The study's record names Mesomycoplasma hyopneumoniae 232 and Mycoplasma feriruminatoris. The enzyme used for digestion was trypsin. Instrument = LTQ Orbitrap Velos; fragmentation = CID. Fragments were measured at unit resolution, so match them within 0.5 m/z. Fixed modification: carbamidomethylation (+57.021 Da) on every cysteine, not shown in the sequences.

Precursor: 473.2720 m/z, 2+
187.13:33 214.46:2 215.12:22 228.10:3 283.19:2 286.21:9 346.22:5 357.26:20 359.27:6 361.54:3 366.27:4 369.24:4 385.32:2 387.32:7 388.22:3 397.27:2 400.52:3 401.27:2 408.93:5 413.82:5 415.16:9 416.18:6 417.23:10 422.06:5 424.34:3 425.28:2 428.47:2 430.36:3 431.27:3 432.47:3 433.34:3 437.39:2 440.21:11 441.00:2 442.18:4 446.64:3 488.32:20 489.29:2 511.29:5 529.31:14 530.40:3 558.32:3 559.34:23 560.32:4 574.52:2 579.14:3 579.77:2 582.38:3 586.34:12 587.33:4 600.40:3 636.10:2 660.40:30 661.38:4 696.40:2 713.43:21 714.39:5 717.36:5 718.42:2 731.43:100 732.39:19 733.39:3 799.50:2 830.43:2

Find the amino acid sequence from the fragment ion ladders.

From precursor m/z 473.2720 and charge 2+, the neutral mass comes to 944.529 Da.

y ladder from the C-terminus, baseline water + proton = 19.018:
y ion 346.22: +327.20 = a gap (residues unknown)
y ion 417.23: +71.01 = A
y ion 488.32: +71.09 = A
y ion 559.34: +71.02 = A
y ion 660.40: +101.06 = T
y ion 731.43: +71.03 = A
The whole peptide (MH+) lies 214.11 above the last y ion, matching a mass that would fit D + V, or L/I + T

b series from the N-terminal end, starting value H+ (1.007):
b2 215.12: +214.11 = a mass that would fit D + V, or L/I + T
b3 286.21: +71.09 = A
b4 387.32: +101.11 = T
b6 529.31: +141.99 = a gap consistent with A + A
b7 600.40: +71.09 = A
b9 799.50: +199.10 = a mass that would fit A + K/Q
What remains between the final b ion and the whole peptide (MH+, less water)? 128.03 = K/Q

These steps get as far as {214.11}ATAAA{199.10}(K/Q), leaving the gaps open.

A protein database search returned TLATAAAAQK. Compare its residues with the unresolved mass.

214.11: TL, 214.132 by calculation
199.10: AQ, 199.096 by calculation
The whole peptide comes to 944.529 Da, against 944.529 measured.

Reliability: very high
Ion assignments: 187.13 (a2), 215.12 (b2), 286.21 (b3), 346.22 (y3), 357.26 (y8-H2O++), 359.27 (a4), 366.27 (y8++), 369.24 (b4-H2O), 387.32 (b4), 417.23 (y4), 440.21 (b5-H2O), 488.32 (y5), 489.29 (y5 isotope), 511.29 (b6-H2O), 529.31 (b6), 530.40 (b6 isotope), 559.34 (y6), 560.32 (y6 isotope), 582.38 (b7-H2O), 600.40 (b7), 660.40 (y7), 661.38 (y7 isotope), 713.43 (y8-H2O), 731.43 (y8), 732.39 (y8 isotope), 799.50 (b9)